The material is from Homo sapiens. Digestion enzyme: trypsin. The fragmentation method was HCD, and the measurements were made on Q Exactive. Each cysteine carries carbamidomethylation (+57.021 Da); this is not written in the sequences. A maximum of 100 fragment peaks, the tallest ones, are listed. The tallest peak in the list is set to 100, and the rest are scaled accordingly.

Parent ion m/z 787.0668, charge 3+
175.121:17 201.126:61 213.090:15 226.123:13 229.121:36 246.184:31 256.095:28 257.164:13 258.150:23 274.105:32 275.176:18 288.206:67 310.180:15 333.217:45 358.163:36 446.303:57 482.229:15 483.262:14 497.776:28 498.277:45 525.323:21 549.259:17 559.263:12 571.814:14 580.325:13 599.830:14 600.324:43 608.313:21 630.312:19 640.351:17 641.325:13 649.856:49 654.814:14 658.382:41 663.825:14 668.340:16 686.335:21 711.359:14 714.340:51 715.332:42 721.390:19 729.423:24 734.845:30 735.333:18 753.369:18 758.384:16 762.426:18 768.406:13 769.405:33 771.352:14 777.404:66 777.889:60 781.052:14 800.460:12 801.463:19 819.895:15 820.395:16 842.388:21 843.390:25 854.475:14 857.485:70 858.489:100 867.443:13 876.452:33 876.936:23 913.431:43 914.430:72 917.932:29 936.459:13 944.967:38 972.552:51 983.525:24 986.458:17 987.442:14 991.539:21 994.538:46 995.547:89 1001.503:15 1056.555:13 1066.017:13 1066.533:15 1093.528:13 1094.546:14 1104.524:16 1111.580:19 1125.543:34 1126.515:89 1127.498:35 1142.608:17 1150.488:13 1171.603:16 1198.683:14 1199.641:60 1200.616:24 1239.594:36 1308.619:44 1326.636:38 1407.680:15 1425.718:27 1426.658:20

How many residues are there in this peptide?
It has 20 residues.

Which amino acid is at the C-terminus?
K (lysine).

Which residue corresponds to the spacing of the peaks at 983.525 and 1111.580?
The interval measures 128.055 and matches glutamine (Q), residue mass 128.059.

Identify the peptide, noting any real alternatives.
DIELHLESSSHQETLDHIQK
Confidence: 99%

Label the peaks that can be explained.
275.176  y2
525.323  y4
640.351  y5
854.475  y7
983.525  y8
1111.580  y9
668.340  y11^2+
819.895  y14^2+
876.452  y15^2+
944.967  y16^2+
1001.503  y17^2+
1066.017  y18^2+
229.121  b2
358.163  b3
608.313  b5
721.390  b6
917.932  b16^2+
986.458  b17^2+
257.164  y2-H2O
258.150  y2-NH3
483.262  y8-H2O^2+
1094.546  y9-NH3
867.443  y15-H2O^2+
936.459  y16-NH3^2+
1093.528  b10-H2O
201.126  a2
781.052  prec-H2O^3+
820.395  y14^2+ isotope
Looks chimeric with: GSEVGFHGAAPDISVK, 2+, precursor 785.91. Ions: y2 246.184, b3 274.105, y3 333.217, y4 446.303, y6 658.382, y7 729.423, b8 771.352, y8 800.460, b9 842.388, y10 994.538